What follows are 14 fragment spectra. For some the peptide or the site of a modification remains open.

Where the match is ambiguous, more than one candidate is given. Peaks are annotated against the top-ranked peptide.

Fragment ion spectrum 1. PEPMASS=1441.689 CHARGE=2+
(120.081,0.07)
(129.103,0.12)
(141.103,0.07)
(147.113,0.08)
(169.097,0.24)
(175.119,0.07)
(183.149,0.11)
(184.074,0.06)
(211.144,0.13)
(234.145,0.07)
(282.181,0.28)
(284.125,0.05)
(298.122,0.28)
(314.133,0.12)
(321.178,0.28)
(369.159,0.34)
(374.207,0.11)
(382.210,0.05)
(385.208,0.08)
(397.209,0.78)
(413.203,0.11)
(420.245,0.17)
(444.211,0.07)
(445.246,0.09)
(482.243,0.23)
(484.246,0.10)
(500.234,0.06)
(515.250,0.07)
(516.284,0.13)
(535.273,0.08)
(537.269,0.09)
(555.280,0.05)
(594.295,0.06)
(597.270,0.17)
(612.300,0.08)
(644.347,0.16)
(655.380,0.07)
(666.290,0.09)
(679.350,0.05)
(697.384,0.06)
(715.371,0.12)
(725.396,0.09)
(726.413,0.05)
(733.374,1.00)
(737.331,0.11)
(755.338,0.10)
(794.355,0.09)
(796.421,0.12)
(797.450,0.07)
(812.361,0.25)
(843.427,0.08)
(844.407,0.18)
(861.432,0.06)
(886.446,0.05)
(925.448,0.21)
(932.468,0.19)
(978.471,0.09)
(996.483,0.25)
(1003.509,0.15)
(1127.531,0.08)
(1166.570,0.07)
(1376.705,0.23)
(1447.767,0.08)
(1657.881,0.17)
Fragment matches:
129.10 y1-H2O
141.10 PA-CO internal
147.11 y1
169.10 PA internal
183.15 PL-CO internal
211.14 PL internal
234.15 y2
282.18 PAL internal
298.12 b3-H3PO4
314.13 PTD internal
321.18 y3
369.16 b4-H3PO4
374.21 PLY internal
397.21 PALD internal
413.20 PTDV internal
420.25 y4
445.25 APLY internal
482.24 b5-H3PO4
500.23 PTDVS internal
516.28 PLYAA internal
535.27 y5
555.28 PALDSA internal
597.27 b6-H3PO4
655.38 PLAPLY internal
733.37 y7
755.34 b8-H3PO4
812.36 b9-H3PO4
843.43 y8-H2O
844.41 y8-NH3
861.43 y8
886.45 y17-NH3²⁺
925.45 b10-H3PO4
932.47 y9
996.48 b11-H3PO4
1003.51 y10
1127.53 b12-H3PO4
1166.57 y11
1376.71 y13
1657.88 y16
Peptide: S[+79.9663]MPALDSAGLAMPLAPLYAAQPTDVSSK
Certainty: 98%
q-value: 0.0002

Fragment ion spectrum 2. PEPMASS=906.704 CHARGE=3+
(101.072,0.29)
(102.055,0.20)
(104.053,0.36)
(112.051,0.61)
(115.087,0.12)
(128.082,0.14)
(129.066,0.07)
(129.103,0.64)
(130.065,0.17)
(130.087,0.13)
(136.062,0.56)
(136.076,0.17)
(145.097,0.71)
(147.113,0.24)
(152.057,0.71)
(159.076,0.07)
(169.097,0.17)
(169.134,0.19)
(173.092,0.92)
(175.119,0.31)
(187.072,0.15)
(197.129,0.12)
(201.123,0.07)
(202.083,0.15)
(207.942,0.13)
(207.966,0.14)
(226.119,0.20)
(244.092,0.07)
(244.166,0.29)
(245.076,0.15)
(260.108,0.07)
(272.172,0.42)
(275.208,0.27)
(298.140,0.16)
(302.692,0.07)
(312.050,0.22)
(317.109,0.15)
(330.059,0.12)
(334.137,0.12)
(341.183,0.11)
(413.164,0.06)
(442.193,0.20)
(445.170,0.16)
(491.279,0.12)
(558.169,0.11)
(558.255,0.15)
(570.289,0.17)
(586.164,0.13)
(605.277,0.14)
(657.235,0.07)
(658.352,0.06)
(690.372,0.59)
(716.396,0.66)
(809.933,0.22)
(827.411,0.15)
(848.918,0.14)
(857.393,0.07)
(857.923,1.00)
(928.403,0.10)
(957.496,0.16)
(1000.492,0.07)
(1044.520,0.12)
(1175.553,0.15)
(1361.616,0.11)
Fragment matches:
101.07 Imm-Q
102.06 Imm-E
104.05 Imm-M
129.10 y1-H2O
130.09 y1-NH3
145.10 a2
147.11 y1
173.09 b2
244.17 a3
275.21 y2
341.18 b4-H3PO4
442.19 PQTD internal
491.28 y4
570.29 PQTDK internal
716.40 y6
1175.55 y10
1361.62 y12
Peptide: TAVS[+79.9663]EDEDVEMADASDEQPQTDKK
Certainty: 90%
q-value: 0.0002

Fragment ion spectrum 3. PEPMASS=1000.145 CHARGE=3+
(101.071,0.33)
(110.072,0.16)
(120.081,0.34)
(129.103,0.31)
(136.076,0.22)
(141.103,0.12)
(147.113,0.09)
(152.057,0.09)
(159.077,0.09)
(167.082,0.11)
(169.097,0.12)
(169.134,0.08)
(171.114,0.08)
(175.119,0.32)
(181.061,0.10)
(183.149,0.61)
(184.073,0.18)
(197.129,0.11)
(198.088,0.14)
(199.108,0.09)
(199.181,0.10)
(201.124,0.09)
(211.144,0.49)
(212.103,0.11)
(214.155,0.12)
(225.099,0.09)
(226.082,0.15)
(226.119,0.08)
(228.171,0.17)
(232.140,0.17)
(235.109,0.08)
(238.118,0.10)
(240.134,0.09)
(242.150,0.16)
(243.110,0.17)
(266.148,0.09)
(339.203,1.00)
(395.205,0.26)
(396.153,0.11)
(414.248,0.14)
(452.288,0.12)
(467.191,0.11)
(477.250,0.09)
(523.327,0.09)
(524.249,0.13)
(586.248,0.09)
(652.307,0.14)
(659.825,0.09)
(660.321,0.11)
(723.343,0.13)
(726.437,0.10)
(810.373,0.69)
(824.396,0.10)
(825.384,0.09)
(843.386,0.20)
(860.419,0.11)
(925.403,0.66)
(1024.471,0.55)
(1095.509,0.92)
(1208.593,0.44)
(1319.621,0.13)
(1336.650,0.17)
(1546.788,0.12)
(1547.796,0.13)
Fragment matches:
101.07 a1
136.08 Imm-Y
159.08 SA internal
171.11 VA internal
175.12 y1
183.15 PL-CO internal
211.14 PL internal
214.16 LQ-CO internal
225.10 b2-H2O
226.08 b2-NH3
232.14 y2
242.15 LQ internal
243.11 b2
339.20 PLQ internal
395.21 y3
452.29 PLQI internal
523.33 PLQIA internal
524.25 y4
586.25 b6-NH3
652.31 y5
659.83 y12-H2O²⁺
660.32 y12-NH3²⁺
723.34 y6
810.37 y7
843.39 b8-NH3
860.42 b8
925.40 y8
1024.47 y9
1095.51 y10
1208.59 y11
1319.62 y12-NH3
1336.65 y12
1546.79 y14
1547.80 y14 M+1
Peptide: QNSTATKEPSVAGT[+79.9663]PLQIAVDSAQEYGR
Certainty: 70%
Alternatives: QNSTATKEPS[+79.9663]VAGTPLQIAVDSAQEYGR, 30%
Too few site-determining ions to place the modification firmly.

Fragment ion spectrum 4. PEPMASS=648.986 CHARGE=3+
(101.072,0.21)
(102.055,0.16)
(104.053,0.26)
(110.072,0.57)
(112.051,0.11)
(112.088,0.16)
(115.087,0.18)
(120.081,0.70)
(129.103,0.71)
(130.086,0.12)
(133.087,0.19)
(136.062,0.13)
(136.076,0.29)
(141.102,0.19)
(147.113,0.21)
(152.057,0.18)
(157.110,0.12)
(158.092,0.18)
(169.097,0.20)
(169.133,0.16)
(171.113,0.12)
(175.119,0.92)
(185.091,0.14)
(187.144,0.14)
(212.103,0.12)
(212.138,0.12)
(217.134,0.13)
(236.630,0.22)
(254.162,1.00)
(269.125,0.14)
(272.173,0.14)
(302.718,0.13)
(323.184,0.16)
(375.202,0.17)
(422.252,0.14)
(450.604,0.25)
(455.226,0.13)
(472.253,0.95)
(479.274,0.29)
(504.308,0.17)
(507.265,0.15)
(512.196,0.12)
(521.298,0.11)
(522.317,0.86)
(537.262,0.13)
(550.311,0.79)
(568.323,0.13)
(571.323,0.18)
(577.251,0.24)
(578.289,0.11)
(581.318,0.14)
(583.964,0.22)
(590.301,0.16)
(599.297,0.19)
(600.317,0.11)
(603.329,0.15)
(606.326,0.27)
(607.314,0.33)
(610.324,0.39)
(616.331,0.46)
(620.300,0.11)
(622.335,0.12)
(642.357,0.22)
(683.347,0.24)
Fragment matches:
102.06 a1
110.07 Imm-H
112.09 Imm-R-NH3
120.08 Imm-F
157.11 y1-H2O
158.09 y1-NH3
175.12 y1
254.16 y2-H2O
272.17 y2
521.30 y13³⁺
581.32 y5
616.33 prec-H3PO4³⁺
Peptide: [+42.0106]-SSS[+79.9663]PDRRPIFVATHPR
Certainty: 35%
Alternatives: [+42.0106]-SS[+79.9663]SPDRRPIFVATHPR, 15%; [+42.0106]-S[+79.9663]SSPDRRPIFVATHPR, 10%
Too few site-determining ions to place the modification firmly.

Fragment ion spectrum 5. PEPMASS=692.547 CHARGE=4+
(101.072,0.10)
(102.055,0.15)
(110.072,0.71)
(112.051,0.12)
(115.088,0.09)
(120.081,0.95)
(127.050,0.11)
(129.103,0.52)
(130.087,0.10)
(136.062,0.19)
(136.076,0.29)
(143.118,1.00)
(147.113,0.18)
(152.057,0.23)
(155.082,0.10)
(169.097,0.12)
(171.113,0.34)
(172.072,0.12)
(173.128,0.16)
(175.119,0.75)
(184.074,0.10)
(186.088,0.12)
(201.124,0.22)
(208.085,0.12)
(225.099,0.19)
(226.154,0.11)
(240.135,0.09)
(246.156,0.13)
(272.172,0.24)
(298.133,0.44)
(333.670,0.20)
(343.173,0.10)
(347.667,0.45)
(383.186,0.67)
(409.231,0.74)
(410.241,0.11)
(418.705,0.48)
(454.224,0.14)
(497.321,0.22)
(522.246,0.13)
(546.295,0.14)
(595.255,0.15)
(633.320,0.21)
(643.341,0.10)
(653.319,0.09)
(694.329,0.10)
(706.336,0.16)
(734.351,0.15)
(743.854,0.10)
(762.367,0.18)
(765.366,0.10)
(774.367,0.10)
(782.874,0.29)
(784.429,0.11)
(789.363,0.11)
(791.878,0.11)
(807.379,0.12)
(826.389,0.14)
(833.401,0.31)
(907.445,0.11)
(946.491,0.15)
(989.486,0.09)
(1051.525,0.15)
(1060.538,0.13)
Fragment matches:
101.07 Imm-Q
102.06 Imm-E
110.07 Imm-H
143.12 a2
171.11 b2
175.12 y1
409.23 y3
522.25 y9-NH3²⁺
546.30 y4
633.32 y5
706.34 b8-H3PO4
734.35 y14-H3PO4²⁺
762.37 y6
782.87 y15-H3PO4²⁺
807.38 b9-H3PO4
826.39 y16-H3PO4²⁺
833.40 y7
946.49 y8
1060.54 y9
Peptide: GLGSS[+79.9663]HGQTLSPGGS[+79.9663]SHNLAESHPHR
Certainty: 15%
Alternatives: GLGS[+79.9663]SHGQTLSPGGS[+79.9663]SHNLAESHPHR, 15%; GLGSS[+79.9663]HGQTLSPGGSS[+79.9663]HNLAESHPHR, 15%; GLGS[+79.9663]SHGQTLSPGGSS[+79.9663]HNLAESHPHR, 15%
Too few site-determining ions to place the modification firmly.

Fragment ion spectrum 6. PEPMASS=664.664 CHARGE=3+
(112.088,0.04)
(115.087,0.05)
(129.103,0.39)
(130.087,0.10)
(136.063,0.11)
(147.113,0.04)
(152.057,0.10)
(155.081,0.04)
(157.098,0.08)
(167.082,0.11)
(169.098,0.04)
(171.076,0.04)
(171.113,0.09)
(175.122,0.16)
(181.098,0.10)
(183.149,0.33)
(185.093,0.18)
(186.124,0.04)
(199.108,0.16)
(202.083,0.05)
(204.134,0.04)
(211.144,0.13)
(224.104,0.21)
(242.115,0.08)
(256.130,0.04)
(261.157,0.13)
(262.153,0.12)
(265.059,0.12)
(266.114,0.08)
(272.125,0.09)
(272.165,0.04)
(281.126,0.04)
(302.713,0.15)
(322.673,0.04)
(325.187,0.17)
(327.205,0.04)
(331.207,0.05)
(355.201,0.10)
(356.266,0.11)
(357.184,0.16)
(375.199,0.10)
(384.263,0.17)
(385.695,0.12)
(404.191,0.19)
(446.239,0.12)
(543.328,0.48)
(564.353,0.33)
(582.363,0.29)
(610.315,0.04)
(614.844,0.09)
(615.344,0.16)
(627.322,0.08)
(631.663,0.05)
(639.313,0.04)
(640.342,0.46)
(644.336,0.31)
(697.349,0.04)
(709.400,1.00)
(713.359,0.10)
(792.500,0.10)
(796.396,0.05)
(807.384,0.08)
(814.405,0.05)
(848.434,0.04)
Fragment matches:
129.10 y1-H2O
130.09 y1-NH3
147.11 y1
186.12 y2-H2O
204.13 y2
211.14 b2-NH3
261.16 y3
322.67 y7²⁺
325.19 PIN internal
331.21 b7-H2O²⁺
355.20 GVPT internal
356.27 a4
357.18 y8-H3PO4²⁺
375.20 y4
384.26 b4
446.24 y5
564.35 b6-H2O
582.36 b6
644.34 y7
713.36 y8-H3PO4
792.50 b8
814.41 y9-H3PO4
Peptide: KVGVPTPINSSTS[+79.9663]PTANGGK
Certainty: 95%

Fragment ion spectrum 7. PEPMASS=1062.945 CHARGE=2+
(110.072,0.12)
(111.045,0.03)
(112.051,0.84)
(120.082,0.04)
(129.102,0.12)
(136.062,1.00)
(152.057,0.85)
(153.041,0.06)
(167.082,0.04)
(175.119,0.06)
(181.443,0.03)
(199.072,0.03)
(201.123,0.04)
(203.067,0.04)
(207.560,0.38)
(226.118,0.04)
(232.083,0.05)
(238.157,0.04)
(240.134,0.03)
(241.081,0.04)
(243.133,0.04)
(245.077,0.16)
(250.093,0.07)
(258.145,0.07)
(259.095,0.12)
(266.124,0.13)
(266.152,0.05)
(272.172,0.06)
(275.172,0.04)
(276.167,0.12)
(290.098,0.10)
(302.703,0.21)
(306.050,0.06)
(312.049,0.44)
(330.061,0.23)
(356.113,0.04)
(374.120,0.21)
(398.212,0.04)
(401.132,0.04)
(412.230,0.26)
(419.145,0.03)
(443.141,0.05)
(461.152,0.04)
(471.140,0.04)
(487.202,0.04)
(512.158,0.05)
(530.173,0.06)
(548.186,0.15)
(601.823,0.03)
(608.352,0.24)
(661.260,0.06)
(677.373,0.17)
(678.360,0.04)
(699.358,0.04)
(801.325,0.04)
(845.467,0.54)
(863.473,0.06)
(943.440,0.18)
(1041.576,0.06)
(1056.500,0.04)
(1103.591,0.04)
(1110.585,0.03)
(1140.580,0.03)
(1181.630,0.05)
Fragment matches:
110.07 Imm-H
129.10 y1-H2O
258.15 y2-NH3
275.17 y2
290.10 b3
374.12 DEE internal
401.13 b4-H2O
412.23 y3
419.15 b4
461.15 SDEE internal
487.20 DEEL internal
530.17 b5-H2O
548.19 b5
608.35 y5
677.37 y6-H3PO4
801.33 b8-H2O
845.47 y8-H3PO4
943.44 y8
1041.58 y10-H3PO4
Peptide: SSDEELSAS[+79.9663]PVPAS[+79.9663]PVHQK
Certainty: 55%
Alternatives: SSDEELS[+79.9663]ASPVPAS[+79.9663]PVHQK, 45%
Too few site-determining ions to place the modification firmly.

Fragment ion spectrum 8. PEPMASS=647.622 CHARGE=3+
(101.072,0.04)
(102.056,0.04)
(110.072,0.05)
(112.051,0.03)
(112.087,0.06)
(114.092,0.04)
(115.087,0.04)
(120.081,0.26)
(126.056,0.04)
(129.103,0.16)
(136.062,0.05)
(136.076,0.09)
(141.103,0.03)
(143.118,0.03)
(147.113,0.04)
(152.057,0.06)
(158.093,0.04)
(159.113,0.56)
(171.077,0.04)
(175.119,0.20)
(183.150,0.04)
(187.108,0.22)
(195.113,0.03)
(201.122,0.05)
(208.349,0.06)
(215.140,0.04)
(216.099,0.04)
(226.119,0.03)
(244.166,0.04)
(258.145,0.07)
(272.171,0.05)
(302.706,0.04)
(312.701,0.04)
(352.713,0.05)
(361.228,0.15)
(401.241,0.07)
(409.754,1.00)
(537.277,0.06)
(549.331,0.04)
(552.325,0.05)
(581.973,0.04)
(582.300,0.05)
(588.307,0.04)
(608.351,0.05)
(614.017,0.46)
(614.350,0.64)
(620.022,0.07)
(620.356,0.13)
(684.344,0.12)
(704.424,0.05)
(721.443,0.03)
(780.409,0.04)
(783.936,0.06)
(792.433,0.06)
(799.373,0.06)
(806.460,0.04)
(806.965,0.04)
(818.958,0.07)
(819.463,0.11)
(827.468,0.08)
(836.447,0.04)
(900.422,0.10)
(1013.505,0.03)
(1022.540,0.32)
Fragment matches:
101.07 Imm-Q
112.09 Imm-R-NH3
120.08 Imm-F
158.09 y1-NH3
175.12 y1
537.28 y4
684.34 y5
799.37 y6
900.42 y7
1013.51 y8
Peptide: SRQSSNTS[+79.9663]LTDFNTFR
Certainty: 30%
Alternatives: SRQSSNT[+79.9663]SLTDFNTFR, 20%; S[+79.9663]RQSSNTSLTDFNTFR, 15%; SRQSS[+79.9663]NTSLTDFNTFR, 10%
Too few site-determining ions to place the modification firmly.

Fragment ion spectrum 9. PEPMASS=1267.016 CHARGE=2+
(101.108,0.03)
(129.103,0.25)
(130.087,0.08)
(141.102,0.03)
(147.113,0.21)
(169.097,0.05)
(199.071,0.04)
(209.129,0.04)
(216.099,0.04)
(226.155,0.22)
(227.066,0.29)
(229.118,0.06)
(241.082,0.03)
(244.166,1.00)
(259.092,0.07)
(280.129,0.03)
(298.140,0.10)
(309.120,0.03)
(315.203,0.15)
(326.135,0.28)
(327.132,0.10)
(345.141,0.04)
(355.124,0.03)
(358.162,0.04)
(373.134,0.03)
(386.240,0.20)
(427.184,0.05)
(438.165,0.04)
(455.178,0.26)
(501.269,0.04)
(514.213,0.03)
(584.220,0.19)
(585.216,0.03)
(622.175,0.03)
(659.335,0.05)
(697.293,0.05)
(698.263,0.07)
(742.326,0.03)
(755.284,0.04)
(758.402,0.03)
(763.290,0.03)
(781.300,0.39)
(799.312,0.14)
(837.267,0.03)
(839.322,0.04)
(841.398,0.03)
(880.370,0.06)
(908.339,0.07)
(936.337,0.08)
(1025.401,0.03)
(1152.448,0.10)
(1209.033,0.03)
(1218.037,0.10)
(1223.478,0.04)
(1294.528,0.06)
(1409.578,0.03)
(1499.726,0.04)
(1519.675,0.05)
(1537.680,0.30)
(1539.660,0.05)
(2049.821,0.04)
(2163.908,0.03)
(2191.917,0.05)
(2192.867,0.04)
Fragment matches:
101.11 Imm-K
129.10 y1-H2O
130.09 y1-NH3
147.11 y1
226.16 y2-H2O
244.17 y2
315.20 y3
345.14 SADA internal
355.12 EEN-H2O internal
358.16 VEE internal
373.13 EEN internal
386.24 y4
501.27 y5
514.21 PASEE internal
622.18 b5-H2O
659.34 y7
758.40 y8
837.27 b7-H3PO4
936.34 b8-H3PO4
1218.04 prec-H3PO4²⁺
1499.73 y15
2049.82 b19-H3PO4
Peptide: S[+79.9663]DVEENT[+79.9663]VPASEEVEVSADAAPK
Certainty: 85%
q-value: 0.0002

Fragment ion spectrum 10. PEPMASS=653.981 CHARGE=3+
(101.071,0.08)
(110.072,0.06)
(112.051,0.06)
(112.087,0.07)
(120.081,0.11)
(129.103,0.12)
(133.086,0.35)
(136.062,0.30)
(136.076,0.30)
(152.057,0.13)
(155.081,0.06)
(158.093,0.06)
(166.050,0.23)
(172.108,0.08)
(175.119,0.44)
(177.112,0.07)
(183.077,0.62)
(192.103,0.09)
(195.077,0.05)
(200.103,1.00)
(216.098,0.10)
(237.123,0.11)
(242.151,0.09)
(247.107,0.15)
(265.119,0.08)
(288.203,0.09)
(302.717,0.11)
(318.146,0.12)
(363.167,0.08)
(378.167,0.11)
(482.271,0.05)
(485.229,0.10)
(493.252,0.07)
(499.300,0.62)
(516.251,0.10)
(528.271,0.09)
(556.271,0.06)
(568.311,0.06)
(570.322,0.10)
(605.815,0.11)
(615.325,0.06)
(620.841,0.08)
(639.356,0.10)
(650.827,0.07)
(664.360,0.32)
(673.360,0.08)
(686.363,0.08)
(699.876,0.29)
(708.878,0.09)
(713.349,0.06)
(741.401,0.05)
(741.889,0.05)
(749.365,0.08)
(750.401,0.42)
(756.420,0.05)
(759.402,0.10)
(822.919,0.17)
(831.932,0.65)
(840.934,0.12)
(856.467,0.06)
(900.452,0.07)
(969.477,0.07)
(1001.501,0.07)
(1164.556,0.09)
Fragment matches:
101.07 Imm-Q
112.09 Imm-R-NH3
136.08 Imm-Y
158.09 y1-NH3
172.11 a2
175.12 y1
183.08 b2-NH3
200.10 b2
237.12 YT-CO internal
247.11 YT-H2O internal
265.12 YT internal
288.20 y2
363.17 b3
482.27 y4-NH3
499.30 y4
570.32 y11-H3PO4²⁺
620.84 y12-H3PO4²⁺
639.36 y6-H3PO4
664.36 y13-H3PO4²⁺
699.88 y14-H3PO4²⁺
713.35 y13²⁺
750.40 y15-H3PO4²⁺
831.93 y16-H3PO4²⁺
Peptide: AQYTASTGSSLRAS[+79.9663]PNLR
Certainty: 95%

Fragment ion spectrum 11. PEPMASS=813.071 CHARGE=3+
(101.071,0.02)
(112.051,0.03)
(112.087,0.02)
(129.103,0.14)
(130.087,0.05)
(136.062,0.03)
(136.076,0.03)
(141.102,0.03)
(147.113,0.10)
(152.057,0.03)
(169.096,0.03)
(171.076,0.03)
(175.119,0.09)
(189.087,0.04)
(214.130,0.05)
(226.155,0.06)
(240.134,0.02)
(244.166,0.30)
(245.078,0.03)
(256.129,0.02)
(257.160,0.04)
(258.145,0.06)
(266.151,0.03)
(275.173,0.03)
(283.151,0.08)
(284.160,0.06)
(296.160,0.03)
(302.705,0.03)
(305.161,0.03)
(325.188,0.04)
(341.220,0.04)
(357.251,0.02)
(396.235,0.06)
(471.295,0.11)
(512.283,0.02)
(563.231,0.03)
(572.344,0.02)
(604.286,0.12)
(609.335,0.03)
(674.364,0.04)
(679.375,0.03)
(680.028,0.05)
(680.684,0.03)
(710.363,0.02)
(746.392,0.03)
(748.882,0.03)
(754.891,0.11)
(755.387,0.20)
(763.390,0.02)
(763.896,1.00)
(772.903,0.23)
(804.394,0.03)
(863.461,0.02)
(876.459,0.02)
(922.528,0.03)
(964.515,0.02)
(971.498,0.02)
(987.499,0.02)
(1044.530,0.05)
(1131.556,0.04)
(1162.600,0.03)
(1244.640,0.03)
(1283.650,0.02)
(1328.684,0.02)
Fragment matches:
101.07 Imm-Q
129.10 y1-H2O
130.09 y1-NH3
136.08 Imm-Y
147.11 y1
171.08 b2-H2O
189.09 b2
257.16 y2-H2O
258.15 y2-NH3
275.17 y2
284.16 b3-H2O
471.30 y4
572.34 y5
863.46 y7
964.52 y8
1162.60 y10
1328.68 y12-H3PO4
Peptide: TSLPPASAGKTPS[+79.9663]PTTYQTPVQK
Certainty: 40%
Alternatives: TSLPPASAGKT[+79.9663]PSPTTYQTPVQK, 20%; TS[+79.9663]LPPASAGKTPSPTTYQTPVQK, 20%
Too few site-determining ions to place the modification firmly.

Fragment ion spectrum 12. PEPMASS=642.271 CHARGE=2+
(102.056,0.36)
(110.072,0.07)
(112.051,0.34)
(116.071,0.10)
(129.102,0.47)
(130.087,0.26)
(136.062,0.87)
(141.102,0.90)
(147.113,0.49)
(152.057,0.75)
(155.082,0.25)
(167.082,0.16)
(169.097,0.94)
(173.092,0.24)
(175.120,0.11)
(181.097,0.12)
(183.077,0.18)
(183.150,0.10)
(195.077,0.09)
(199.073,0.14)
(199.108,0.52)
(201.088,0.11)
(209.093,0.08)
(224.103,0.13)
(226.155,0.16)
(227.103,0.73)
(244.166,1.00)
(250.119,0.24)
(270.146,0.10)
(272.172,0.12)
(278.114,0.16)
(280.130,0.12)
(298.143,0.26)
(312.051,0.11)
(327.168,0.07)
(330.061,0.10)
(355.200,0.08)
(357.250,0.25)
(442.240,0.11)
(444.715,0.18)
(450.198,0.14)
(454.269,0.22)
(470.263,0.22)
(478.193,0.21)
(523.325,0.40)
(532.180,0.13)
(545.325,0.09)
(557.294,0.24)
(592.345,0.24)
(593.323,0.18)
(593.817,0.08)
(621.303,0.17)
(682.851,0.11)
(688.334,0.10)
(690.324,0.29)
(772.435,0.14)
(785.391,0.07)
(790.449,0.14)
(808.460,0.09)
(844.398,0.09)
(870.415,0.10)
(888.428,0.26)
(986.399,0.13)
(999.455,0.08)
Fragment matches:
102.06 Imm-E
129.10 y1-H2O
130.09 y1-NH3
141.10 a2
147.11 y1
169.10 b2
270.15 a3
280.13 b3-H2O
298.14 b3
357.25 y3
444.72 y8-H3PO4²⁺
523.33 y5-H3PO4
621.30 y5
690.32 y6-H3PO4
888.43 y8-H3PO4
986.40 y8
Peptide: APEPTS[+79.9663]PS[+79.9663]PIK
Certainty: 98%

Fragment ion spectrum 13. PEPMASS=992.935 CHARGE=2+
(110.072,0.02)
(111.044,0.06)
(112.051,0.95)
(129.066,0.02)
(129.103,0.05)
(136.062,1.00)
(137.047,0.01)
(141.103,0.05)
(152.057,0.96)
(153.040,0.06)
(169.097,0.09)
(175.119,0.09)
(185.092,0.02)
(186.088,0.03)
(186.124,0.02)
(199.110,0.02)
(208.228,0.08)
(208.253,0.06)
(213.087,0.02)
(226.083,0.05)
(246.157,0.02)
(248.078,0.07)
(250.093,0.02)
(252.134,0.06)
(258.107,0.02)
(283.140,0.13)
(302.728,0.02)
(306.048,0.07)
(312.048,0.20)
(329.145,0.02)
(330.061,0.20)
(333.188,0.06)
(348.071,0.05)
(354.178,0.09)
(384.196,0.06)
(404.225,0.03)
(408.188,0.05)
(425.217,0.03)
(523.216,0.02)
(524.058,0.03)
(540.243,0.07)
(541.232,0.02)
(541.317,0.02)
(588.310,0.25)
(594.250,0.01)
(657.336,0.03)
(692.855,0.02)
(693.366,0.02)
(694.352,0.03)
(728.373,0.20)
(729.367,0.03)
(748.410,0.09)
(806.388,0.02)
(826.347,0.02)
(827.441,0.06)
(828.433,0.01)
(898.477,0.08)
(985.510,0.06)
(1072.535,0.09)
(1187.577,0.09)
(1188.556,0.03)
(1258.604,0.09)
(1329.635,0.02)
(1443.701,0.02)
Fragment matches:
175.12 y1
246.16 y2
258.11 b3-H2O
283.14 PAN internal
333.19 y3
354.18 PANA internal
404.23 y4
425.22 PANAA internal
540.24 b6-H2O
588.31 y6
657.34 y7-H3PO4
728.37 y8-H3PO4
806.39 y18-H3PO4²⁺
826.35 y8
827.44 y9-H3PO4
898.48 y10-H3PO4
985.51 y11-H3PO4
1072.54 y12-H3PO4
1258.60 y14-H3PO4
1329.64 y15-H3PO4
Peptide: SSTPANAADSSAVAS[+79.9663]PSASAR
Certainty: 99%
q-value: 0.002

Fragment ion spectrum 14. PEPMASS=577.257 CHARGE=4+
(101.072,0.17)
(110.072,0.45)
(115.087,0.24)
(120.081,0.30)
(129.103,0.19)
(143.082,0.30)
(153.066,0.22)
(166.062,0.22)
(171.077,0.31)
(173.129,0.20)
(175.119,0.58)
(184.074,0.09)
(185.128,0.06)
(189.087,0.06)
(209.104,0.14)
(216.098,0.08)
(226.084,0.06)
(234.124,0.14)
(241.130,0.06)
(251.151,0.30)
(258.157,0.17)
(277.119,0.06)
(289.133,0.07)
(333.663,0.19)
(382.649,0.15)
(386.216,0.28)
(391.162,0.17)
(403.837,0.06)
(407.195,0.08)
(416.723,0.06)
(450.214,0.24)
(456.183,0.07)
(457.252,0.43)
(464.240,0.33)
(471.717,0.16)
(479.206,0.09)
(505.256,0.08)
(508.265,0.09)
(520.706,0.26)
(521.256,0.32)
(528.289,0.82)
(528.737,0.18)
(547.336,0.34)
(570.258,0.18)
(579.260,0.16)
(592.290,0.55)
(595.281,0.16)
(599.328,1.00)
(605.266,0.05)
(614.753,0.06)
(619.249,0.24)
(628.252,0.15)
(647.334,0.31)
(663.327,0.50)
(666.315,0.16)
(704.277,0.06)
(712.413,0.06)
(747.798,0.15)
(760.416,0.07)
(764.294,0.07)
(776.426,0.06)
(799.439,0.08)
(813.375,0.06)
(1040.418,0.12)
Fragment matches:
101.07 Imm-Q
110.07 Imm-H
115.09 AA-CO internal
120.08 Imm-F
143.08 AA internal
153.07 y2-NH3²⁺
171.08 TS-H2O internal
175.12 y1
185.13 IA internal
189.09 TS internal
216.10 NT internal
241.13 b2-NH3
258.16 b2
277.12 FE internal
333.66 b6-H3PO4²⁺
382.65 b6²⁺
386.22 y3-CH4SO
391.16 FEN internal
407.20 b7-H3PO4²⁺
450.21 y3
456.18 b7²⁺
457.25 y4-CH4SO
464.24 b4-H3PO4
471.72 b8-H3PO4²⁺
520.71 b8²⁺
521.26 y4
528.29 y5-CH4SO
528.74 b9-H3PO4²⁺
579.26 b10-H3PO4²⁺
592.29 y5
595.28 b5-H3PO4
599.33 y6-CH4SO
619.25 b10-H2O²⁺
628.25 b10²⁺
663.33 y6
666.32 b6-H3PO4
712.41 y7-CH4SO
764.29 b6
Peptide: TRS[+79.9663]HMAFENTSTSIAAAQM[+15.9949]R
Certainty: 95%
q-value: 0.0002

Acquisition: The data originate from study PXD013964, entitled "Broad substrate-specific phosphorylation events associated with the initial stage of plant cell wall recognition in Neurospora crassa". The sample was sourced from Neurospora crassa. enzyme=trypsin. The instrument was Q Exactive.